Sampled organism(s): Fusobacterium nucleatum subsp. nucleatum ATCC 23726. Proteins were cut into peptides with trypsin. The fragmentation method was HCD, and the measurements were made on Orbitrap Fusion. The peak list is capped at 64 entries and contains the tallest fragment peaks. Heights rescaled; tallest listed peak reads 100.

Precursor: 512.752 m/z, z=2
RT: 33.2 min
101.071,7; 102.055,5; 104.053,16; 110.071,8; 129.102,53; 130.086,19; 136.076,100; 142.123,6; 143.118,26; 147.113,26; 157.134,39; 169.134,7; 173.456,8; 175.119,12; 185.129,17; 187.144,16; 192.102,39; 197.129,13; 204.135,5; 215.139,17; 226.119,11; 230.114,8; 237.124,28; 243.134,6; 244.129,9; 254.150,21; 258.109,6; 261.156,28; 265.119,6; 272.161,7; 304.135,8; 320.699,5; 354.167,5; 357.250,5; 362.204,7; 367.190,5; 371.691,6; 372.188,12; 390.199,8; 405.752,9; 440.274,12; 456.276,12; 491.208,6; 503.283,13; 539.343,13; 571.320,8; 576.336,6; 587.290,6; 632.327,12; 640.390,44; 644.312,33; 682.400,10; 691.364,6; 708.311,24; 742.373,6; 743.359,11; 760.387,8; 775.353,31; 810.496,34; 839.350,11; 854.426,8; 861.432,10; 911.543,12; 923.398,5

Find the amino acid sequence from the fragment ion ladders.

Neutral mass 1023.489 Da (precursor m/z 512.752, 2+).

y series, C-terminal residue first, counted from water plus a proton (19.018):
y1 147.113: +128.095 = K
y2 261.156: +114.043 = N
y3 390.199: +129.043 = E
y4 503.283: +113.084 = L/I
y5 632.327: +129.044 = E
y6 760.387: +128.060 = Q
y7 861.432: +101.045 = T
End of the y ladder to MH+: 163.06 = Y

YTQELENK matches; calculated mass 1023.487 Da. Note that the steps do not separate L from I.

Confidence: very strong
Assigned peaks: 136.076 -> immonium Y | 129.102 -> y(1)-H2O | 237.124 -> a(2) | 261.156 -> y(2) | 147.113 -> y(1) | 130.086 -> y(1)-NH3 | 503.283 -> y(4) | 372.188 -> y(3)-H2O | 632.327 -> y(5) | 743.359 -> y(6)-NH3 | 861.432 -> y(7) | 244.129 -> y(2)-NH3 | 760.387 -> y(6) | 390.199 -> y(3) | 101.071 -> immonium Q | 265.119 -> b(2) | 742.373 -> y(6)-H2O | 371.691 -> y(6)-H2O(2+) | 102.055 -> immonium E
Probably mixed in: LTGITVHRK (2+), giving 215.139 -> b(2) | 272.161 -> b(3) | 440.274 -> y(3) | 539.343 -> y(4) | 640.390 -> y(5) | 810.496 -> y(7) | 911.543 -> y(8)